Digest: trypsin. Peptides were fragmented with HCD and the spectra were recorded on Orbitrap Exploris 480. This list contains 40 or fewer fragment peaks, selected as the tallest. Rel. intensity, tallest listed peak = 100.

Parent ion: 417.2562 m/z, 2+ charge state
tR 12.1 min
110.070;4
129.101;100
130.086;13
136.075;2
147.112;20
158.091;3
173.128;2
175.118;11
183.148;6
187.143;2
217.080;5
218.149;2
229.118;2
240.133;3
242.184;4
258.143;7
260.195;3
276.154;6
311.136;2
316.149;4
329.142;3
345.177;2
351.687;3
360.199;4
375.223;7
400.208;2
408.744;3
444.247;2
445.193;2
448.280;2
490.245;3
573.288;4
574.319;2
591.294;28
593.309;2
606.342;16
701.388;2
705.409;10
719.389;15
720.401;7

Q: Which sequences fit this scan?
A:
1. KVSASTLK [99%]

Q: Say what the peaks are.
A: {"147.112": "y1", "260.195": "y2", "448.280": "y4", "606.342": "y6", "705.409": "y7", "574.319": "b6", "129.101": "y1-H2O", "130.086": "y1-NH3", "242.184": "y2-H2O", "408.744": "precursor-NH3^2", "240.133": "internal VSA-H2O", "258.143": "internal VSA", "345.177": "internal VSAS"}

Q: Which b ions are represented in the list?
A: b6.